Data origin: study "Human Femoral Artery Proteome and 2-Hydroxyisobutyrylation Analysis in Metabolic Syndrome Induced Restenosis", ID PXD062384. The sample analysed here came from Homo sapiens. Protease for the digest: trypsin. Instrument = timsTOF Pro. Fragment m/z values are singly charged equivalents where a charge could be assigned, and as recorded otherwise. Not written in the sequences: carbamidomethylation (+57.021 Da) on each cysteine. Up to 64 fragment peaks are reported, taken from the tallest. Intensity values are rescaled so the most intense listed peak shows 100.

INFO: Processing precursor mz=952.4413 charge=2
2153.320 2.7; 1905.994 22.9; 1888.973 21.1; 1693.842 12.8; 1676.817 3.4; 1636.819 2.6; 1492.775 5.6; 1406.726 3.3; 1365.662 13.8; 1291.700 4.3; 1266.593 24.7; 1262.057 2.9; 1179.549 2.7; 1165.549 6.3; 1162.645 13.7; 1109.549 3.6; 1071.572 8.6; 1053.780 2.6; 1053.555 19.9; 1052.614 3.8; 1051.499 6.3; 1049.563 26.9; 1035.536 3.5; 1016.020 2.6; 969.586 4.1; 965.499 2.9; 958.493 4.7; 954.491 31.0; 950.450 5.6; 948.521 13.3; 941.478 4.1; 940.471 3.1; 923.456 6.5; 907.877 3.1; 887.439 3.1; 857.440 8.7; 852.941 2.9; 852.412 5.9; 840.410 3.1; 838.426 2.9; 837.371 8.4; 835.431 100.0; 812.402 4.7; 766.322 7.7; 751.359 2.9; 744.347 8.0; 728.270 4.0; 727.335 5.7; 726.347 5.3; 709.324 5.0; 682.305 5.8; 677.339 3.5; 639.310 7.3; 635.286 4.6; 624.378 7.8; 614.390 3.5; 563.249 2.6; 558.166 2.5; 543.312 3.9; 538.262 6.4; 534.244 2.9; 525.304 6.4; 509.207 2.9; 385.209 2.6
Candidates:
1. DITTCFGGSLGIQYEDK, 0.90
Modified residues: only the fixed ones; Chemical formula: C82H126N20O30S; Calculated mass: 1902.8669 Da; Mass error: +0.6 ppm; Intensity explained: 3%; Cleavages seen: 4 of 16; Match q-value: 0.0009; Protein: Complement component C8 alpha chain (C8A, P07357); Location: 371-387; Stretches of unproven order: D1-G7, G8-S9, G11-I12, Q13-K17
Fragment annotation: 682.305 y5; 852.412 y7; 965.499 y8; 1109.549 y10